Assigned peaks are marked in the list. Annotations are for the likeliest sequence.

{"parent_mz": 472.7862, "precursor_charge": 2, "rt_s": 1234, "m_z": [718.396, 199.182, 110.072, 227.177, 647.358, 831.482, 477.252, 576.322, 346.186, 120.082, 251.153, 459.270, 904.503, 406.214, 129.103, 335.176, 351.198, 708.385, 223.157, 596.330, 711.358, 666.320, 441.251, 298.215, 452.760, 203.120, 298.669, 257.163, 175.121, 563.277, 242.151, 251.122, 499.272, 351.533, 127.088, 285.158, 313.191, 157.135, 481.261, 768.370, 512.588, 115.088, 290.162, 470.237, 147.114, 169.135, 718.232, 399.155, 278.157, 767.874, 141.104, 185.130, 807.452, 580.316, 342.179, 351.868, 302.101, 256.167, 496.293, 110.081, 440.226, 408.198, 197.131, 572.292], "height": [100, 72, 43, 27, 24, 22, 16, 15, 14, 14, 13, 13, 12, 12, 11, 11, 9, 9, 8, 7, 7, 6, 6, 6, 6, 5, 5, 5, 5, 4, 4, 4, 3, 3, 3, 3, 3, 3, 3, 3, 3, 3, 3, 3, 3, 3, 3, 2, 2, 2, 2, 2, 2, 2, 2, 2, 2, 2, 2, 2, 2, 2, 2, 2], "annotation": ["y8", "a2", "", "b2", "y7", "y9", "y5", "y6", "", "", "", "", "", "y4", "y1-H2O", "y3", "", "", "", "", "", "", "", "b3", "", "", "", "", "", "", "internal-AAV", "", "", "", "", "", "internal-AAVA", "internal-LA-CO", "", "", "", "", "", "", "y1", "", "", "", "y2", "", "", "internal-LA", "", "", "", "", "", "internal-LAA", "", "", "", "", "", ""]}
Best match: ILAAVAAGMK, 99%
Modifications: none
Formula: C42H77N11O11S
Calculated mass: 943.5525 Da
Precursor mass error: +5.7 ppm
Intensity explained: 57%
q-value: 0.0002
Protein match: Lon protease (lon, A0A4P6HPL7)
Residues: 753-762
Measured neutral mass: 943.558 Da
Order taken from the database: none

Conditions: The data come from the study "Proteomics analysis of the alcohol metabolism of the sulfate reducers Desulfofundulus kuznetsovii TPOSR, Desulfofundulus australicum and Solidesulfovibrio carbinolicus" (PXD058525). Conditions of this sample: material: cells; genotype: wild type; treatment: electron donor: ethanol; dose: 20 mM; medium: sulfate basal medium with cobalt and vitamin B12; time: mid-exponential phase. Protease: trypsin. The spectra come from Orbitrap Exploris 480, and fragmentation was by HCD.